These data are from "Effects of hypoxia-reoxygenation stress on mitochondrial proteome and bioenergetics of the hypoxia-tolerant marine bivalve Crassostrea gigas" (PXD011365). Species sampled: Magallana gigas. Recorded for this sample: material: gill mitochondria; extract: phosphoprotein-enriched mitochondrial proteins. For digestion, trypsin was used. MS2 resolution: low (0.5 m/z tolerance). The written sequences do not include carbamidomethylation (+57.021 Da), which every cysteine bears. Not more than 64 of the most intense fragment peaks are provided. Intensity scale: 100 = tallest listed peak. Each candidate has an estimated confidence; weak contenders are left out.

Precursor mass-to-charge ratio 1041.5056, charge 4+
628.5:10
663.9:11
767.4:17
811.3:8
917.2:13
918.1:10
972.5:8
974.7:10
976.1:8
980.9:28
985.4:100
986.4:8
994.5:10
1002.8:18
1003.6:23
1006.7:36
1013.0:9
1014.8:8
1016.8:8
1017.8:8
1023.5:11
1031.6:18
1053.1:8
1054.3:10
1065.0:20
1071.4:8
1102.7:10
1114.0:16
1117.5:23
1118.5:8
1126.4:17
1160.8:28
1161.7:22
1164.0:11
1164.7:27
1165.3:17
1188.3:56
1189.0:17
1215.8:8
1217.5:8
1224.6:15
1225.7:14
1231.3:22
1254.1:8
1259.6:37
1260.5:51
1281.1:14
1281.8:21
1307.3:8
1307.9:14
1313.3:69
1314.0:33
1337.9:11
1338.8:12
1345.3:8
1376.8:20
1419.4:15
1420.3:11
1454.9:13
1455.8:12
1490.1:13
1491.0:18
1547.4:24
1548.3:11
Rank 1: LLCSQADALVLAAYIIQSEVGDYHPEDHPQGYVSEFK (0.99)
Modified residues: only the fixed ones; Monoisotopic mass: 4161.9994 Da; Backbone bonds with an ion: 10 of 36; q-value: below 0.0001
Peak assignments: 972.5 (b9), 1071.4 (b10 or b20-18(2+)), 1160.8 (y20(2+)), 1188.3 (y32(3+)), 1224.6 (y21(2+)), 1259.6 (y34(3+)), 1281.1 (y22(2+)), 1313.3 (y35(3+)), 1337.9 (y23(2+)), 1419.4 (y24(2+)), 1454.9 (y25(2+))